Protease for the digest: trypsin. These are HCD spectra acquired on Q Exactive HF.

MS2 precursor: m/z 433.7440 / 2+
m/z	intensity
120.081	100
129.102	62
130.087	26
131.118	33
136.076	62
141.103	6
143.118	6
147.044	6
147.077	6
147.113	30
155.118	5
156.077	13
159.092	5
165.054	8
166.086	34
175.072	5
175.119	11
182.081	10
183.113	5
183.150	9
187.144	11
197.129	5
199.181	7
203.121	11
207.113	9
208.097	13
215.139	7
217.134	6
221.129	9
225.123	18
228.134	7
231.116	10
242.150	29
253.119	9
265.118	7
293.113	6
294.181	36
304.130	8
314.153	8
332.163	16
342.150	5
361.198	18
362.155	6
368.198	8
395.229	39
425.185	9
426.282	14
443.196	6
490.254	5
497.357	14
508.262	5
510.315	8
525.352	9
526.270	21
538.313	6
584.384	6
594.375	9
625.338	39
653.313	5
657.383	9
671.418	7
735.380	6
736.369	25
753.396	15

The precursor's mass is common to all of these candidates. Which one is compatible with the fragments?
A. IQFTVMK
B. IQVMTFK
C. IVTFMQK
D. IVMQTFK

B: IQVMTFK.

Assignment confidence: near certain, 99%
Labelled peaks: 120.081: imm. F, 129.102: y1-H2O, 130.087: y1-NH3, 147.113: y1, 203.121: int. VM-CO, 225.123: b2-NH3, 228.134: int. QV, 231.116: int. VM, 242.150: b2, 294.181: y2, 314.153: int. VMT-H2O, 332.163: int. VMT, 368.198: y6-H2O++, 395.229: y3, 508.262: y4-H2O, 526.270: y4, 625.338: y5, 735.380: y6-H2O, 736.369: y6-NH3, 753.396: y6